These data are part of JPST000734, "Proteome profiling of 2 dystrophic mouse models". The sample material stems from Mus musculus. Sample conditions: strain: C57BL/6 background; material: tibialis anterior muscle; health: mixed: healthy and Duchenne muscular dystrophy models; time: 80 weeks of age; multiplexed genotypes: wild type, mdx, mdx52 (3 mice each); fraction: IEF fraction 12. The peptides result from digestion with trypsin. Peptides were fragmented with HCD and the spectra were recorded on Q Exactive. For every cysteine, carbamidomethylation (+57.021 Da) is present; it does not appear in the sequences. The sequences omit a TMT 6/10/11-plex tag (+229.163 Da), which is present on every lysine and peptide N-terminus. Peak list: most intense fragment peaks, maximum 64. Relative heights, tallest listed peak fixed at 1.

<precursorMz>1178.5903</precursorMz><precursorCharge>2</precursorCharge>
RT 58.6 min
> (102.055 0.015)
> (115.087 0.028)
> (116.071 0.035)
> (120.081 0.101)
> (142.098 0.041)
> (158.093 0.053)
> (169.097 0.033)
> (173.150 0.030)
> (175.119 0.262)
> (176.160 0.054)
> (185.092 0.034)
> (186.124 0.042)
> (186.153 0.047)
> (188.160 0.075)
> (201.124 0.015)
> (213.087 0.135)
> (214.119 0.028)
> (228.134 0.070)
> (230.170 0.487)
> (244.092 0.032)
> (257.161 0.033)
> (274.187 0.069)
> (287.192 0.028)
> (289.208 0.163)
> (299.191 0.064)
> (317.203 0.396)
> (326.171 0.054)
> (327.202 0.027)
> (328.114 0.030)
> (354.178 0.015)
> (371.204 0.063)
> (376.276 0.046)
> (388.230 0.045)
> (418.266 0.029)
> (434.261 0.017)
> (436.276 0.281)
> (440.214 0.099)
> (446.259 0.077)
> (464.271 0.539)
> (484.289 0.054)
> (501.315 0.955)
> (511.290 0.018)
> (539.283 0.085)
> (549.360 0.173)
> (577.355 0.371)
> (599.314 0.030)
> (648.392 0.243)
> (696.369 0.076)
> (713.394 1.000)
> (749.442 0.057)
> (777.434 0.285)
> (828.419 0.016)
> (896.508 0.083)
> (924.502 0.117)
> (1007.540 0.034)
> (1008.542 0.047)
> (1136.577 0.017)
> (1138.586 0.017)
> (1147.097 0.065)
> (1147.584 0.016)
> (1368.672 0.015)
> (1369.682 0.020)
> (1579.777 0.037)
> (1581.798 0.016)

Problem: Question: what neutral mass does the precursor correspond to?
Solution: 2355.166 Da, from (m/z − 1.00728) × 2.

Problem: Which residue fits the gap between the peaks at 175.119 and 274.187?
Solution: Gap of 99.068 observed, consistent with residue mass 99.068 for valine (V).

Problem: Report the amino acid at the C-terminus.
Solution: R = arginine.

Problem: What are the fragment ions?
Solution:
imm(E) 102.06
imm(F) 120.08
y1-NH3 158.09
y1 175.12
int(DP-CO) 185.09
int(NV-CO) 186.12
int(SL) 201.12
int(DP) 213.09
int(NV) 214.12
int(LN) 228.13
intact tag 230.17
int(QD) 244.09
y2-NH3 257.16
y2 274.19
a1 289.21
b1 317.20
int(PDL) 326.17
int(LNV) 327.20
int(DPD) 328.11
y3-NH3 371.20
y3 388.23
a2 436.28
int(PDLN) 440.21
b2-H2O 446.26
b2 464.27
y4-NH3 484.29
y4 501.32
int(PDLNV) 539.28
a3 549.36
b3 577.36
y5-NH3 599.31
b4 648.39
y6-NH3 696.37
y6 713.39
a5 749.44
b5 777.43
y7 828.42
a6 896.51
b6 924.50
b7-CH4SO 1007.54
b8-CH4SO 1136.58
y10-H2O 1138.59
y12-CH4SO 1368.67
y12-CH4SO 13C 1369.68
b12-CH4SO 1579.78

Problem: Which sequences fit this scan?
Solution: SFIAEFM(ox)ESLQDPDLNVR
ID confidence: confident, 99%

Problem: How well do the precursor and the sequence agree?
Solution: Referenced to the computed m/z of 1178.5883, the error is +1.7 ppm.

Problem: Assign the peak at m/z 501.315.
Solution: m/z: 501.315 | Ion: y4 | Description: the last 4 residues (LNVR), charge 1+